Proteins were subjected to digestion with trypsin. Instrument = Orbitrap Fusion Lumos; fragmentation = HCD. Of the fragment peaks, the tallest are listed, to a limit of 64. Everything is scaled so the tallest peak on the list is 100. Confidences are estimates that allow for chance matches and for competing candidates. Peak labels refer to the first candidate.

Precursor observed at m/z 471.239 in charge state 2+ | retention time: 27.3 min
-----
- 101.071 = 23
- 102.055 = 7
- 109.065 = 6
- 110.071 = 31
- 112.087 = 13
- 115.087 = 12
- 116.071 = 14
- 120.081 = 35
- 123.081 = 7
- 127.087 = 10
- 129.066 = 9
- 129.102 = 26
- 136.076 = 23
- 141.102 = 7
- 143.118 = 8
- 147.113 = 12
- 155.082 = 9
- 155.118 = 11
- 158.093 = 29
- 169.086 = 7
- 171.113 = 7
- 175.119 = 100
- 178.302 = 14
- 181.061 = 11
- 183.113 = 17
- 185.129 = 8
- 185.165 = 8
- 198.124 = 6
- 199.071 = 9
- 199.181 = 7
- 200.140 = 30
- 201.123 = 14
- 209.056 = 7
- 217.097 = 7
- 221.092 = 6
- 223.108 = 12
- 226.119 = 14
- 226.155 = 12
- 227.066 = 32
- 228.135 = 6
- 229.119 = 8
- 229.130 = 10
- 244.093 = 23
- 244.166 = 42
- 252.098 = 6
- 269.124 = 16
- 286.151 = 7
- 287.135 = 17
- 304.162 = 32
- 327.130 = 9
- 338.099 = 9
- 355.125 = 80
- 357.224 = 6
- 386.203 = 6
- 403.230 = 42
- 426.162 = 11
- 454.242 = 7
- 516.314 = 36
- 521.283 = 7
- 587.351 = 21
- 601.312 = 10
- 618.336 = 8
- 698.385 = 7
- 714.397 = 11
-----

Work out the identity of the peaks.
175.119 y1 +R, 304.162 y2 +E, 403.230 y3 +V, 516.314 y4 +L, 587.351 y5 +A, 227.066 b2 +(-17.03)-QD, 355.125 b3 +Q, 426.162 b4 +A, 158.093 y1-NH3, 286.151 y2-H2O, 287.135 y2-NH3, 386.203 y3-NH3, 698.385 y6-NH3, 209.056 b2-H2O, 338.099 b3-NH3, 199.071 a2, 327.130 a3, 185.129 AL internal, 201.123 VE-CO internal, 229.119 VE internal, 244.093 DQ internal, 101.071 imm(Q), 102.055 imm(E), 112.087 imm(R-NH3)

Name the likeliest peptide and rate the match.
(-17.03)-QDQALVER
Confidence: 99%
Competing matches: none

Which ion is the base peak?
m/z 175.119 is assigned as y1, that is, the last residue (R), charge 1+.

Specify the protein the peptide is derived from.
Uncharacterized protein (O3P69_015884, A0AAW0T7W8), residues 139 to 146.

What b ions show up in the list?
b2, b3 and b4.